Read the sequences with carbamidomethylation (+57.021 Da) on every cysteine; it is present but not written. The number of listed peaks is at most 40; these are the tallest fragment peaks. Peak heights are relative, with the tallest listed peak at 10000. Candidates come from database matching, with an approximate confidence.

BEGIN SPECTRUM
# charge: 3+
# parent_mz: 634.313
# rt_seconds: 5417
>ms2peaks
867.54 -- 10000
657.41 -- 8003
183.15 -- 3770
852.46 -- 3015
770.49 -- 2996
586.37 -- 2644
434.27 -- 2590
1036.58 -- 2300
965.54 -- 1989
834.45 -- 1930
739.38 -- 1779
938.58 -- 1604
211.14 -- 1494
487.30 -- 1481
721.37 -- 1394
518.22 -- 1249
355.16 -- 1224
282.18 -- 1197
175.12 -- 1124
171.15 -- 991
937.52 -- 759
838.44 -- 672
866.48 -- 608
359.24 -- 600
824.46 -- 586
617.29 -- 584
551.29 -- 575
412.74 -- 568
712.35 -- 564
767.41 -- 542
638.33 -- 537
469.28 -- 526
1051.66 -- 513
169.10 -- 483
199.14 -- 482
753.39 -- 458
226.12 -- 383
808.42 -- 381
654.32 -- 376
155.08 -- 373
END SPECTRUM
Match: [Delta:H(2)C(2)]-AGAEYVVESTGVFTTTDK
Match confidence: weak
Measured neutral mass: 1899.917 Da
Fragment assignments: 518.22: b5; 355.16: b4; 617.29: b6; 712.35: y6; 226.12: b3; 155.08: b2

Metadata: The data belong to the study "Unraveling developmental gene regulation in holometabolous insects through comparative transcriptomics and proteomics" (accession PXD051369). Sample: Bombyx mori. Conditions of this sample: material: whole animal; time: egg, freshly laid (white); stage: egg. The proteins had been digested by trypsin. MS2 spectra: HCD, acquired on Orbitrap Exploris 480.